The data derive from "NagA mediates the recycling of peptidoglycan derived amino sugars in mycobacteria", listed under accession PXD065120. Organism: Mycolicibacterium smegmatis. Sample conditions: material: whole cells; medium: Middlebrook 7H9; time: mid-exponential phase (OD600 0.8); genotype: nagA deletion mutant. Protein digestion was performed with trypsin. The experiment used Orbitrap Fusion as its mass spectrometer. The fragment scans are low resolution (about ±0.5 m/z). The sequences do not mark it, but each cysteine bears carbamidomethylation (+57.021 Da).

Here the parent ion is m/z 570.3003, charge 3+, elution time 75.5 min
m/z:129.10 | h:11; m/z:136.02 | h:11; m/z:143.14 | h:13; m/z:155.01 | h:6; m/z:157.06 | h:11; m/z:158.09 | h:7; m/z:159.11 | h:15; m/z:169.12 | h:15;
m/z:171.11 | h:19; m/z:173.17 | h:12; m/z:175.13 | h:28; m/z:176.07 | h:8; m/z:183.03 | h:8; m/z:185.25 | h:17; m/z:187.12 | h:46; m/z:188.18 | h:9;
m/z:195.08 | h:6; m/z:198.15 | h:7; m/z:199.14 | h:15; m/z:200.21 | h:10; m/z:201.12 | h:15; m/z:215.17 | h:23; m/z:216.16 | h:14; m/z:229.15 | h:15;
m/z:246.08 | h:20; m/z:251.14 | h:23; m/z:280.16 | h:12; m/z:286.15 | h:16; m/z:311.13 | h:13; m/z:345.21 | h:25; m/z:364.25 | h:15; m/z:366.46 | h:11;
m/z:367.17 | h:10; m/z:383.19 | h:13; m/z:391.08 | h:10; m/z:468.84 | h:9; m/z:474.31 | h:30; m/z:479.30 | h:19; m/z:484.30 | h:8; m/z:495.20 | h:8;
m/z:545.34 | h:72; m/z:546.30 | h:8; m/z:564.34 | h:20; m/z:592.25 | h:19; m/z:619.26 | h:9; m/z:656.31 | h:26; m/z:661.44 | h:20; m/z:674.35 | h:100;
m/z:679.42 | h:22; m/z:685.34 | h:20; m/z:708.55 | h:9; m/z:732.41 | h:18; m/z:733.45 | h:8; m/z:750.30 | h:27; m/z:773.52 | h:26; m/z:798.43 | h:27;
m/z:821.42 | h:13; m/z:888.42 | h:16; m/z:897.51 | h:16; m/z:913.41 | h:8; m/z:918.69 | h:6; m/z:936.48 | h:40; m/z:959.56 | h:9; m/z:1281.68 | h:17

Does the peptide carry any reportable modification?
No, none to report.

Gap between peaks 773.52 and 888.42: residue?
That is a gap of 114.90, so it matches aspartate (D) (residue mass 115.03).

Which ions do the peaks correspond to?
y6 (674.35), y5 (545.34), b9 (936.48), y4 (474.31), y1 (175.13), b7 (750.30), y15^2 (798.43), y6-18 (656.31), y7 (773.52), y3 (345.21), b2 (251.14), b6 (679.42), y2 (246.08), b6-18 (661.44), b4 (479.30), b5 (592.25), b14^2 or b7-18 (732.41), y8 (888.42), b3 (364.25), y2-17 (229.15), b8 (821.42), y3^2 (173.17), y9 (959.56), b9^2 (468.84), y5 13C (546.30), b3^2 (183.03)

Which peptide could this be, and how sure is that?
LHLDLSAADVEAEVAR
Confidence: 99%

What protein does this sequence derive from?
Glyoxalase family protein (MSMEG_5827, A0R4G7), residues 64 to 79.